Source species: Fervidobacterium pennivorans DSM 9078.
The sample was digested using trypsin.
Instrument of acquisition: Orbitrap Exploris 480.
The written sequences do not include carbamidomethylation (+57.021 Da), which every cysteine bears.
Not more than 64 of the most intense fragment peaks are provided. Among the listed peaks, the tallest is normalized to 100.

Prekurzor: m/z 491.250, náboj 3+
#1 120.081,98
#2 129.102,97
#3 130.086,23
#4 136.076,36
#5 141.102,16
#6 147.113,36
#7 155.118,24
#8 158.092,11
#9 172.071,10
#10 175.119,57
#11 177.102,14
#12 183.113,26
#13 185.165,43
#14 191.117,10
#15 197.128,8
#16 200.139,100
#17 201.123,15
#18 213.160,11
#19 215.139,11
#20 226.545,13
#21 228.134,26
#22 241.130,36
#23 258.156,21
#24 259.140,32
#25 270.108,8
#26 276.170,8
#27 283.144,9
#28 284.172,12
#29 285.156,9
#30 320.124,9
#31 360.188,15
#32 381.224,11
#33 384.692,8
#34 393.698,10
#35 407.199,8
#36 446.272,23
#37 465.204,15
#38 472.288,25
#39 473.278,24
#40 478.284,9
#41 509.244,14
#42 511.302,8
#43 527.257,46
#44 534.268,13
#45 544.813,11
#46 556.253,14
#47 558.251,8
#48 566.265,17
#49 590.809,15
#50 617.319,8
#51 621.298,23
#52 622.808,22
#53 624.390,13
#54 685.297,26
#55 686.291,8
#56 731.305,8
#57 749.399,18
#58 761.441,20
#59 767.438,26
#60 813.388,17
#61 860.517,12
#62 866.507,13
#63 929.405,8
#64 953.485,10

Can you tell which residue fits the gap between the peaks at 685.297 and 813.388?
The gap is 128.091, which matches lysine (K), residue mass 128.095.

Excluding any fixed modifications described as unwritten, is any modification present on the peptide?
Yes. Modification entry: oxidation on M10.

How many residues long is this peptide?
Number of residues: 12.

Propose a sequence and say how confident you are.
NILNGFKEYM(ox)AR (prob. 0.99)

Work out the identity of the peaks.
120.081: imm(F), 136.076: imm(Y), 158.092: y1-NH3, 175.119: y1, 200.139: a2, 228.134: b2, 285.156: int(LNG), 407.199: y6++, 509.244: y8++, 534.268: y9-CH4SO++, 556.253: y4, 566.265: y9++, 590.809: y10-CH4SO++, 621.298: y5-CH4SO, 622.808: y10++, 685.297: y5, 813.388: y6, 953.485: y8-CH4SO

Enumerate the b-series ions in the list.
b2.

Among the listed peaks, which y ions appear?
y1, y4, y5, y6, y8, y9 and y10.

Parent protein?
Glycoside hydrolase (Ferpe_1204, H9UCP9), residues 123 to 134.